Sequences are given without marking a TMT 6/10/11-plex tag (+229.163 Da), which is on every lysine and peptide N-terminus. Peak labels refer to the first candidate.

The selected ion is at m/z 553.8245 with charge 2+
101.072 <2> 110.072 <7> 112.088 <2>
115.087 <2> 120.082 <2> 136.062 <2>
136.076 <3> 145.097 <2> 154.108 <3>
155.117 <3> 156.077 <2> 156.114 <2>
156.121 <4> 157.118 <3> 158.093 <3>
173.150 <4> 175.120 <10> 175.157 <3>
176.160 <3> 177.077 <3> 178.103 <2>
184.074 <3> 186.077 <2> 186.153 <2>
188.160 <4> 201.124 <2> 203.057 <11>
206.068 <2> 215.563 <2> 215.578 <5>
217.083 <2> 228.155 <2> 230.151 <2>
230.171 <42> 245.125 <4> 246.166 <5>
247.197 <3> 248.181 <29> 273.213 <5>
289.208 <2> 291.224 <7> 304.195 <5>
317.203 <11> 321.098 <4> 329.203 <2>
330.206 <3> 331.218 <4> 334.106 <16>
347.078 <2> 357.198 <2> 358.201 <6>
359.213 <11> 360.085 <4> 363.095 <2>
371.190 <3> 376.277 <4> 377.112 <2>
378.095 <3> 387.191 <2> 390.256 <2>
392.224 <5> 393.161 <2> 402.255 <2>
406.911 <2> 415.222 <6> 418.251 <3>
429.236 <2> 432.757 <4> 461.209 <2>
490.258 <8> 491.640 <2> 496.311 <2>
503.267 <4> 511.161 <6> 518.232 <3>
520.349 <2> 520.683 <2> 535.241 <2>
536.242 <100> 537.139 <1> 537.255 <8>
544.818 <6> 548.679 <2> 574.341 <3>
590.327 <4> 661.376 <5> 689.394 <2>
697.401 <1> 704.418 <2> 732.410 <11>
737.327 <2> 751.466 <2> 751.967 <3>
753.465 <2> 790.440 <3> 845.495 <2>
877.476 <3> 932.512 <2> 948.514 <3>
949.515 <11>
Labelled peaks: 175.120 (y1 +R), 590.327 (y6), 689.394 (y7 +V), 790.440 (y8 +T), 317.203 (b1 +S), 418.251 (b2 +T), 574.341 (b4 +VG), 661.376 (b5 +S), 732.410 (b6 +A), 845.495 (b7 +I), 158.093 (y1-NH3), 245.125 (y2-NH3), 289.208 (a1), 390.256 (a2), 704.418 (a6), 544.818 (p-H2O++), 112.088 (Imm-R-NH3), 230.171 (tag ion)
Peptide matches:
1. STVGSAISR, probability 90%
Modified residues: only the fixed ones
Molecular formula: C43[13C]4H84N13[15N]O16
Monoisotopic mass: 1105.6294 Da
Error: +4.5 ppm
Matched intensity: 23%
Backbone bonds with an ion: 8 of 8
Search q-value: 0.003
Source protein: Tumor protein D54 (TPD52L2, O43399)
Measured neutral mass: 1105.634 Da
Residues whose order the peaks leave open: none

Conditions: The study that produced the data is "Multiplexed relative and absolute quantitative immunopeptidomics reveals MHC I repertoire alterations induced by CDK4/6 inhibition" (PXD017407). The sample was taken from Homo sapiens. Experimental condition: strain: SK-MEL-28; material: cultured cells; extract: MHC class I immunoprecipitated peptides. Peptides were generated by digestion with trypsin. Fragmentation: HCD; instrument: Q Exactive HF.